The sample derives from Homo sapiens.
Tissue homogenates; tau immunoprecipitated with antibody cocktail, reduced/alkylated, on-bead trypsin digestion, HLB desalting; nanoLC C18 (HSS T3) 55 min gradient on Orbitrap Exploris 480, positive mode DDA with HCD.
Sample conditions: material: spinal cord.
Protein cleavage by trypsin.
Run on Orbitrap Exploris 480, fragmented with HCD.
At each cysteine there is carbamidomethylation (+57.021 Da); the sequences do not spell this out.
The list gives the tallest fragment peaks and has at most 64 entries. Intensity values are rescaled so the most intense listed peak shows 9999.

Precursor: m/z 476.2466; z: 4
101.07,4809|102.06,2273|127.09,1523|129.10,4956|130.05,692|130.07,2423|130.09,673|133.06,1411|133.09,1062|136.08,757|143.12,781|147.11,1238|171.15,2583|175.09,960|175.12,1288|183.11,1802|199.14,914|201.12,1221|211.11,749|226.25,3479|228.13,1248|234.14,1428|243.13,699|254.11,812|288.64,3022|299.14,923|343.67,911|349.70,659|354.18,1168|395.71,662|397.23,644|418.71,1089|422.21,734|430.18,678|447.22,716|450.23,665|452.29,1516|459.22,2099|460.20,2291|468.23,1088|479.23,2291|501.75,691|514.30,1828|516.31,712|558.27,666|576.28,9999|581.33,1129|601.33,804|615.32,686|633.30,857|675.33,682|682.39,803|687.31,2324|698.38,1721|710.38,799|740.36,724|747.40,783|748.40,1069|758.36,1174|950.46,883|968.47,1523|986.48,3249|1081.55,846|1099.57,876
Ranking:
1) EVKLEESGGGLVQPGGSMK: high
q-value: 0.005
Measured neutral mass: 1900.957 Da
Order not fixed by the main ion series: E1-G10, V12-Q13, G16-M18
Labelled peaks:
101.07,4809 <immonium Q>|102.06,2273 <a1>|127.09,1523 <?>|129.10,4956 <y1-H2O>|130.05,692 <?>|130.07,2423 <?>|130.09,673 <y1-NH3>|133.06,1411 <?>|133.09,1062 <?>|136.08,757 <?>|143.12,781 <?>|147.11,1238 <y1>|171.15,2583 <?>|175.09,960 <?>|175.12,1288 <?>|183.11,1802 <?>|199.14,914 <?>|201.12,1221 <a2>|211.11,749 <b2-H2O>|226.25,3479 <?>|228.13,1248 <GGL internal>|234.14,1428 <?>|243.13,699 <?>|254.11,812 <?>|288.64,3022 <y6++>|299.14,923 <PGGS internal>|343.67,911 <y7-H2O++>|349.70,659 <?>|354.18,1168 <?>|395.71,662 <?>|397.23,644 <?>|418.71,1089 <?>|422.21,734 <y4>|430.18,678 <PGGSM internal>|447.22,716 <?>|450.23,665 <y9-NH3++>|452.29,1516 <b4-H2O>|459.22,2099 <?>|460.20,2291 <?>|468.23,1088 <?>|479.23,2291 <y5>|501.75,691 <?>|514.30,1828 <?>|516.31,712 <?>|558.27,666 <y6-H2O>|576.28,9999 <y6>|581.33,1129 <b5-H2O>|601.33,804 <?>|615.32,686 <?>|633.30,857 <?>|675.33,682 <?>|682.39,803 <?>|687.31,2324 <y7-NH3>|698.38,1721 <?>|710.38,799 <b6-H2O>|740.36,724 <?>|747.40,783 <?>|748.40,1069 <?>|758.36,1174 <?>|950.46,883 <?>|968.47,1523 <b10-H2O>|986.48,3249 <b10>|1081.55,846 <b11-H2O>|1099.57,876 <b11>